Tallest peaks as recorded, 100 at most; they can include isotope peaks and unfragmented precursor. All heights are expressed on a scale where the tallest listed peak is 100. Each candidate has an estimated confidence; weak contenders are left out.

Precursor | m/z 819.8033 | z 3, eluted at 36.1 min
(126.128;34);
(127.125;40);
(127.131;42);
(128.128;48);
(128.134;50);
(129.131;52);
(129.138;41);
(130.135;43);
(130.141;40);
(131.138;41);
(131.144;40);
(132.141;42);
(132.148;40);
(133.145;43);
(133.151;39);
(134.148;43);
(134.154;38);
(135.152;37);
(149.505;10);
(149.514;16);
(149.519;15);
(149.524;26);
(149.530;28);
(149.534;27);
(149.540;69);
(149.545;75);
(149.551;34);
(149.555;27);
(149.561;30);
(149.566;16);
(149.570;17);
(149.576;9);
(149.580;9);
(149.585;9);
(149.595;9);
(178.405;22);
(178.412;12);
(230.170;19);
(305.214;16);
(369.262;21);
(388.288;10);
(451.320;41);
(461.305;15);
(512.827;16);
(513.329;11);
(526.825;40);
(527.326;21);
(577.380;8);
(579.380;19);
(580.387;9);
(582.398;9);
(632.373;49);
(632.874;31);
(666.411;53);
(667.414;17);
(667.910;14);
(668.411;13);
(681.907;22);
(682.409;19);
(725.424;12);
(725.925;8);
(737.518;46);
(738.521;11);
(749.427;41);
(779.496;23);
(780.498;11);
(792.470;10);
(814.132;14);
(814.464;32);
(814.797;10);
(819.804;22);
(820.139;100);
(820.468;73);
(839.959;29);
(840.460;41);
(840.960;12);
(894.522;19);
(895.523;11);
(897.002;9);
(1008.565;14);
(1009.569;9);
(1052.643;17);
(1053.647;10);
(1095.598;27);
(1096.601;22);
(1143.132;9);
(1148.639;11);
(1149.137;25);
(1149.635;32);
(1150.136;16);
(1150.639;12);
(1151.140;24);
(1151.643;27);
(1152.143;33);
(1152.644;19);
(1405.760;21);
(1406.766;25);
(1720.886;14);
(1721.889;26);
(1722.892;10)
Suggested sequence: (tmtpro)-K(tmtpro)PSMPNVSNDLSQK(tmtpro)
Confidence in the match: very high
Close rivals: none
Mods: a TMTpro tag on the N-terminus, a TMTpro tag on K1 and a TMTpro tag on K14; Cleavages seen: 11 of 13; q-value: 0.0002; Source protein: CREB-binding protein (CREBBP, Q92793); Residues: 1607-1620; Precursor neutral mass: 2456.388 Da
Fragment annotation: 126.128 reporter ion; 127.125 reporter ion; 127.131 reporter ion; 128.128 reporter ion; 128.134 reporter ion; 129.131 reporter ion; 129.138 reporter ion; 130.135 reporter ion; 130.141 reporter ion; 131.138 reporter ion; 131.144 reporter ion; 132.141 reporter ion; 132.148 reporter ion; 133.145 reporter ion; 133.151 reporter ion; 134.148 reporter ion; 134.154 reporter ion; 135.152 reporter ion; 305.214 cleaved tag; 369.262 b1^2+; 451.320 y1; 461.305 b3^2+; 526.825 b4^2+; 527.326 b4^2+ isotope; 579.380 y2; 580.387 y2 isotope; 632.373 b6^2+; 632.874 b6^2+ isotope; 666.411 y3; 667.414 y3 isotope; 668.411 y3 2nd isotope; 681.907 b7^2+; 682.409 b7^2+ isotope; 725.424 b8^2+; 725.925 b8^2+ isotope; 737.518 b1; 738.521 b1 isotope; 779.496 y4; 780.498 y4 isotope; 814.132 precursor-NH3^3+; 814.464 precursor-NH3^3+ isotope; 814.797 precursor-NH3^3+ 2nd isotope; 819.804 precursor^3+; 839.959 b10^2+; 840.460 b10^2+ isotope; 840.960 b10^2+ 2nd isotope; 894.522 y5; 895.523 y5 isotope; 1008.565 y6; 1009.569 y6 isotope; 1052.643 b4; 1053.647 b4 isotope; 1095.598 y7; 1096.601 y7 isotope; 1405.760 y10; 1406.766 y10 isotope; 1720.886 y13; 1721.889 y13 isotope; 1722.892 y13 2nd isotope

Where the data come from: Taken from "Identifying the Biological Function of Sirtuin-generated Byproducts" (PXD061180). Source organism: Homo sapiens. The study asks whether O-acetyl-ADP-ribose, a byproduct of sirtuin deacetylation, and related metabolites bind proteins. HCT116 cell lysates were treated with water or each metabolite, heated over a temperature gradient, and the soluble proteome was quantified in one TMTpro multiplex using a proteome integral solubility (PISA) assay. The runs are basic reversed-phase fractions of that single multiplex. Recorded for this sample: strain: HCT116; material: cell lysate; extract: soluble fraction after 48-58 °C heat gradient; multiplexed treatments: water control, O-acetyl-ADP-ribose, ADP-ribose, nicotinamide, NAD, AMP (1 mM each). Digestion protease: trypsin. The peptide ions were fragmented by HCD; the mass spectrometer was Orbitrap Fusion Lumos.